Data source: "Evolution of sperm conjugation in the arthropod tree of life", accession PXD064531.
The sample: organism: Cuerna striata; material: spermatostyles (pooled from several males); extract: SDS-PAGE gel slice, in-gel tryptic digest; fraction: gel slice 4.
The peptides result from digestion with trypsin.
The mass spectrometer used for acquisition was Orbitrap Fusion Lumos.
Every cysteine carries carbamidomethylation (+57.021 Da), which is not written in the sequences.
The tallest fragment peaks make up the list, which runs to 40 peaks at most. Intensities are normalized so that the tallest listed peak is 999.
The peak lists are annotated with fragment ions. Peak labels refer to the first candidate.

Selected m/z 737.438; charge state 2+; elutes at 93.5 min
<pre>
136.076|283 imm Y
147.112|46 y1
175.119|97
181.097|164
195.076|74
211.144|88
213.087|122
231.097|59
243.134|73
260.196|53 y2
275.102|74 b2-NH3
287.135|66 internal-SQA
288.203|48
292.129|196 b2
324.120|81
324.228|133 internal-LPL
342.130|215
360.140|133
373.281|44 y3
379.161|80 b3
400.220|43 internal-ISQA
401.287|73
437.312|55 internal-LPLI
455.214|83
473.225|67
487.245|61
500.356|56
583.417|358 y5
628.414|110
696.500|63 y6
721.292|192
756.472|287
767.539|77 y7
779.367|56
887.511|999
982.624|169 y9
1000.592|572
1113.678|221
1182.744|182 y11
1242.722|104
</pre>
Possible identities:
- YQSISQALPLIIK (99%)
Chemical formula: C69H116N16O19
Calculated mass: 1472.8603 Da
Matched intensity: 32%
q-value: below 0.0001
From protein: Mitochondrial thiamine pyrophosphate carrier (g.6677, A0A1B6EKN8)
Protein positions: 56-68
Another precursor seems to contribute: ETELIMQQVLLR, 2+, precursor 736.91. Ions: y1 175.12, b2 231.10, y2 288.20, b3 360.14, y3 401.29, b4 473.23, y4 500.36, y5 628.41, y6 756.47, y7 887.51, y8 1000.59, y9 1113.68, y10 1242.72